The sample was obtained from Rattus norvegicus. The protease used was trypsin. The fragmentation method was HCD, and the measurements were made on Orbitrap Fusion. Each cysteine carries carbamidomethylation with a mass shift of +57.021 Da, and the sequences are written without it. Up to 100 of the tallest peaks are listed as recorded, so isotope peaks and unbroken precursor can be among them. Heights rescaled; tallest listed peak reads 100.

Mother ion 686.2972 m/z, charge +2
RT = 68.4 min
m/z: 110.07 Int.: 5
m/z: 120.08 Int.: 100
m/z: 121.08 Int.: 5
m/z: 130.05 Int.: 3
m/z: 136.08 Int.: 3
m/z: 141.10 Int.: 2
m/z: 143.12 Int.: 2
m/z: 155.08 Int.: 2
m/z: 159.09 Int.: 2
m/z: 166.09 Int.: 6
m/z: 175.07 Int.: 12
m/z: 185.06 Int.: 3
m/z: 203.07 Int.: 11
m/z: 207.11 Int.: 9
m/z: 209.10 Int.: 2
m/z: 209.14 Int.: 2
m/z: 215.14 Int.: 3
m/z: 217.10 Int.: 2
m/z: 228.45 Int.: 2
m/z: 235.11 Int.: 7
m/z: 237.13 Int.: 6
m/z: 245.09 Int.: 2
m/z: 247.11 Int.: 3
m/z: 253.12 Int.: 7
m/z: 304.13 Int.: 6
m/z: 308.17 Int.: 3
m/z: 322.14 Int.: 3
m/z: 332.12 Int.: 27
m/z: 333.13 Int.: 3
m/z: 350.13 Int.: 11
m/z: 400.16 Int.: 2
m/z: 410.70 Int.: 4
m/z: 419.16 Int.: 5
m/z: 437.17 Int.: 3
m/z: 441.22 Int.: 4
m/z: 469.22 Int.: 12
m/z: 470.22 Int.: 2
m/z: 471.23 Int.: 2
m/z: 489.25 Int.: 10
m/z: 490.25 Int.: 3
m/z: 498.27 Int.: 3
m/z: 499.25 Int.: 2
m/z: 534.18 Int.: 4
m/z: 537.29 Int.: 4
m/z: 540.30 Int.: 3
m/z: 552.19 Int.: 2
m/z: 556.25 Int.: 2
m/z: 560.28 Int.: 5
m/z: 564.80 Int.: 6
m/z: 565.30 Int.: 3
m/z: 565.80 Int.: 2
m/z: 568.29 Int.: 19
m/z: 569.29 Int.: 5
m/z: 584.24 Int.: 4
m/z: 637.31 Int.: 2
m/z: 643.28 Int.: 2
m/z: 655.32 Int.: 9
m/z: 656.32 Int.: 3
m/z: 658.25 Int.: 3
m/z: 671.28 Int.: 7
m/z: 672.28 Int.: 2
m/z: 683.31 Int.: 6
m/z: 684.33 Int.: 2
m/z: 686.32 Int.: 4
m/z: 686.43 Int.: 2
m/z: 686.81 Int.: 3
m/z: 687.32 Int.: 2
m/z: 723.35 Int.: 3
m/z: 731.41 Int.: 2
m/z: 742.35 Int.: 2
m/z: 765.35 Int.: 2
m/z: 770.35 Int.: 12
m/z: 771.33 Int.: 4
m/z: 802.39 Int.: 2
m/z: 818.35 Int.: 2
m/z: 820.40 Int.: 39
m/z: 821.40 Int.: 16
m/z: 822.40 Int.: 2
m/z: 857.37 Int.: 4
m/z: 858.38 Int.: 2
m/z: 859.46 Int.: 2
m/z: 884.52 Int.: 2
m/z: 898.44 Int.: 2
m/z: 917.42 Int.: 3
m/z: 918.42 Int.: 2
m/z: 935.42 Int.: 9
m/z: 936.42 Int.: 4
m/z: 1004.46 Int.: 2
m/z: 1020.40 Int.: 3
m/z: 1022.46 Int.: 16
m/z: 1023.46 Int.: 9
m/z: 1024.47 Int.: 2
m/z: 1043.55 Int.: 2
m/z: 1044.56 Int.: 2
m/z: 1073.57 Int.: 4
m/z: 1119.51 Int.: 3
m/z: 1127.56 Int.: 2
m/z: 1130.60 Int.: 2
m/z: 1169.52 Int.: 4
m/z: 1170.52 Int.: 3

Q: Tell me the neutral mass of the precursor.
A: 1370.580 Da, i.e. (m/z − 1.00728) × 2.

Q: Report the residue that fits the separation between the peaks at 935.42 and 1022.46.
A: The step is 87.04; serine (S) has residue mass 87.03 and matches it.

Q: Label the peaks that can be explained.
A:
110.07 → immonium H
120.08 → immonium F
121.08 → immonium F iso1
136.08 → immonium Y
166.09 → y1
175.07 → a2
185.06 → b2-H2O
203.07 → b2
209.10 → AH internal
209.14 → HV-CO internal
235.11 → y2-H2O
237.13 → HV internal
253.12 → y2
308.17 → AHV internal
322.14 → a3
332.12 → b3-H2O
333.13 → b3-H2O iso1
350.13 → b3
410.70 → y7++
419.16 → b4-H2O
437.17 → b4
469.22 → PYAH internal
470.22 → PYAH internal iso1
471.23 → y4-H2O
489.25 → y4
490.25 → y4 iso1
534.18 → b5-H2O
552.19 → b5
560.28 → y5
568.29 → PYAHV internal
569.29 → PYAHV internal iso1
655.32 → PYAHVS internal
656.32 → PYAHVS internal iso1
723.35 → y6
802.39 → y7-H2O
820.40 → y7
821.40 → y7 iso1
822.40 → y7 iso2
917.42 → y8-H2O
918.42 → y8-H2O iso1
935.42 → y8
936.42 → y8 iso1
1004.46 → y9-H2O
1020.40 → b9
1022.46 → y9
1023.46 → y9 iso1
1024.47 → y9 iso2
1169.52 → y10
1170.52 → y10 iso1

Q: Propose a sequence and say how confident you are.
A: DSFSDPYAHVSF, confident, 99%

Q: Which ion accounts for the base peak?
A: The peak at m/z 120.08 is the ion immonium F, which here means the immonium ion of phenylalanine.

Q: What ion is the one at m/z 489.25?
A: That's y4 at m/z 489.25, in other words the last 4 residues (HVSF), charge 1+.